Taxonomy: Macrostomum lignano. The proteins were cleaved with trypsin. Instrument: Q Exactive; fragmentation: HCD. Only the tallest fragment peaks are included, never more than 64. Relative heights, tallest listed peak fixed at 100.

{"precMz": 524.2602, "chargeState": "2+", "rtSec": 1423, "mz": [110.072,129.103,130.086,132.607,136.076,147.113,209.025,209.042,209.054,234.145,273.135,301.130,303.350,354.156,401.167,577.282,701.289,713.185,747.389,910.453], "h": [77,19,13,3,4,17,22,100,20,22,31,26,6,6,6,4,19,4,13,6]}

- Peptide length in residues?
  The peptide has 9 residues.

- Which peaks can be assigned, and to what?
  * 147.113 = y1 +K
* 234.145 = y2 +S
* 577.282 = y5 +DDI
* 747.389 = y7 +AV
* 910.453 = y8 +Y
* 301.130 = b2 +HY
* 701.289 = b6
* 129.103 = y1-H2O
* 130.086 = y1-NH3
* 354.156 = b3-H2O
* 273.135 = a2
* 401.167 = int(AVDD)
* 110.072 = Imm-H
* 136.076 = Imm-Y

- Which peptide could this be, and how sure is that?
  HYAVDDISK
Assignment confidence: 0.99

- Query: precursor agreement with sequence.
  Taking 524.2589 as the calculated m/z, the error equals +2.5 ppm.